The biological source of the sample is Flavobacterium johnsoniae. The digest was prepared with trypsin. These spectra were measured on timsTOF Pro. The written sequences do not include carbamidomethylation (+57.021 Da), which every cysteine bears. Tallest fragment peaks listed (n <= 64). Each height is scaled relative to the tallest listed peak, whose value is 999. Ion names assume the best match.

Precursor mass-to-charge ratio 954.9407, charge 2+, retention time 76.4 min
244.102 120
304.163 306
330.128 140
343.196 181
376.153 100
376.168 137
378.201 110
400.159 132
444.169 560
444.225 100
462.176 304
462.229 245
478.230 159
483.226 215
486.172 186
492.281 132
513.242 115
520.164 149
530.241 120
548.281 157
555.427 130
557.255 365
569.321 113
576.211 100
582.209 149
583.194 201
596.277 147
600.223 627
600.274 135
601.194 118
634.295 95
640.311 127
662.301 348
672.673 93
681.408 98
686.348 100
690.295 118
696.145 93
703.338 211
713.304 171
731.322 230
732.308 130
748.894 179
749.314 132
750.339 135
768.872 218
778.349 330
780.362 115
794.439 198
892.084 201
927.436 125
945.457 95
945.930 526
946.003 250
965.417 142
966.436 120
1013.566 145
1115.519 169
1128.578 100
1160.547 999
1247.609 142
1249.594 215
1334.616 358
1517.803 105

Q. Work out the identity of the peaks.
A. 304.163 is y2, 462.229 is y4, 778.349 is y7, 1160.547 is y10, 1334.616 is y12, 462.176 is b4, 662.301 is b6, 749.314 is b7, 945.457 is b9, 444.225 is y4-H2O, 690.295 is y6-NH3, 444.169 is b4-H2O, 557.255 is b5-H2O, 731.322 is b7-H2O, 927.436 is b9-H2O, 945.930 is parent-H2O++

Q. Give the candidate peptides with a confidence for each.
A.
  GWMSISSPVWANMGTER (99%)

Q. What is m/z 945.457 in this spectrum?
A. The peak at m/z 945.457 is b9: the first 9 residues (GWMSISSPV), charge 1+.

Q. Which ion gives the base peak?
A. m/z 1160.547 is y10: the last 10 residues (PVWANMGTER), charge 1+.

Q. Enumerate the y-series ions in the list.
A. y2, y4, y7, y10 and y12.